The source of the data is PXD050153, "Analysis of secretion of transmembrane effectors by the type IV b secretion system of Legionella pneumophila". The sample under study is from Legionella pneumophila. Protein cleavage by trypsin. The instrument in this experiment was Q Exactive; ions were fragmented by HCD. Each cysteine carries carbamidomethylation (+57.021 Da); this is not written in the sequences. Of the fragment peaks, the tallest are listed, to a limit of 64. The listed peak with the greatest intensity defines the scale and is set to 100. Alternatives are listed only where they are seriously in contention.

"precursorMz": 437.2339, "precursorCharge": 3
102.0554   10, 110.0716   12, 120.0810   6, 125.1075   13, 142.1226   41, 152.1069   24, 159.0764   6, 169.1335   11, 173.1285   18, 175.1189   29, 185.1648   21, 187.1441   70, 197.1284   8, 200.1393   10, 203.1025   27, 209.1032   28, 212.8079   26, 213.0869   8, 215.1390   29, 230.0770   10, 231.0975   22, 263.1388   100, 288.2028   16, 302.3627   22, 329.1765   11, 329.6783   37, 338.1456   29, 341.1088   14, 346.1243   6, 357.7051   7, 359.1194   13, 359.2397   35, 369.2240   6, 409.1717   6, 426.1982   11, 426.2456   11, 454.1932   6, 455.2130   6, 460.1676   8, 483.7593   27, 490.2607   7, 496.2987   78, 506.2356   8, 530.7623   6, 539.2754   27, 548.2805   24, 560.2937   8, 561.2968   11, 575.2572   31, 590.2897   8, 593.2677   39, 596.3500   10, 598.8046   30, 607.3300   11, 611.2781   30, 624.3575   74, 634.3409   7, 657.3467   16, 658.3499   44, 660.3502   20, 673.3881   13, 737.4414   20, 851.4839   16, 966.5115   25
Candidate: LTEDNIQHALR - secure
Modifications: none; Theoretical neutral mass: 1308.6786 Da; Precursor mass error: +1.0 ppm; Matched intensity: 52%; Bonds covered: 10 of 10; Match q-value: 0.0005; Measured neutral mass: 1308.680 Da
Peak annotations:
mz,ion
175.1189,y1
288.2028,y2
359.2397,y3
496.2987,y4
624.3575,y5
737.4414,y6
369.2240,y6^2
851.4839,y7
426.2456,y7^2
966.5115,y8
483.7593,y8^2
548.2805,y9^2
598.8046,y10^2
215.1390,b2
607.3300,y5-17
539.2754,y9-18^2
590.2897,y10-17^2
197.1284,b2-18
187.1441,a2
203.1025,int TE-28
209.1032,int HA
213.0869,int TE-18
230.0770,int DN
231.0975,int TE
341.1088,int EDN-18
346.1243,int TED
359.1194,int EDN
460.1676,int TEDN
102.0554,imm. E
110.0716,imm. H